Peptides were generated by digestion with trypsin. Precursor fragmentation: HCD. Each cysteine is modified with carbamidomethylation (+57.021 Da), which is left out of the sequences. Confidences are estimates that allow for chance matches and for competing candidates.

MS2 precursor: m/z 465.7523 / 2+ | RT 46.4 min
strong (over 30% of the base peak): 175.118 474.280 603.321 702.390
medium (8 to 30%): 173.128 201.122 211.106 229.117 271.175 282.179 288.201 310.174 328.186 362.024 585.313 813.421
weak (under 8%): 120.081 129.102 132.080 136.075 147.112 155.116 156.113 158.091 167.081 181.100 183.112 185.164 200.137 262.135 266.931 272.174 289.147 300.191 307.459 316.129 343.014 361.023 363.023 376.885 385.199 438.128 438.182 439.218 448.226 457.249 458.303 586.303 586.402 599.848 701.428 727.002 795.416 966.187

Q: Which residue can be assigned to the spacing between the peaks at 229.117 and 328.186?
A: The gap equals 99.069 and corresponds to valine (V), which has a residue mass of 99.068.

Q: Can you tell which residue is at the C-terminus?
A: The residue is arginine (R).

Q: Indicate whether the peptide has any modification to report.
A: Yes. Present: deamidation on Q4.

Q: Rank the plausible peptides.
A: {"VEVQ[+0.9840]WLR": "firm, 98%"}

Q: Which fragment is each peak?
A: [(603.321, "y(4)"), (474.280, "y(3)"), (175.118, "y(1)"), (702.390, "y(5)"), (229.117, "b(2)"), (211.106, "b(2)-H2O"), (310.174, "b(3)-H2O"), (201.122, "a(2)"), (585.313, "y(4)-H2O"), (288.201, "y(2)"), (328.186, "b(3)"), (813.421, "y(6)-H2O"), (271.175, "y(2)-NH3"), (457.249, "y(3)-NH3"), (300.191, "a(3)"), (158.091, "y(1)-NH3"), (316.129, "int(Q[+0.9840]W)"), (439.218, "b(4)-H2O")]

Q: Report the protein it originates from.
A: Titin (TTN, Q8WZ42), residues 13867 to 13873.

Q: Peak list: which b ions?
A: b2 and b3.

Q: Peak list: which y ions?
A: y1, y2, y3, y4 and y5.

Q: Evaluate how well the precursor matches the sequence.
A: The theoretical value, m/z 465.7558, yields a relative error of -7.5 ppm.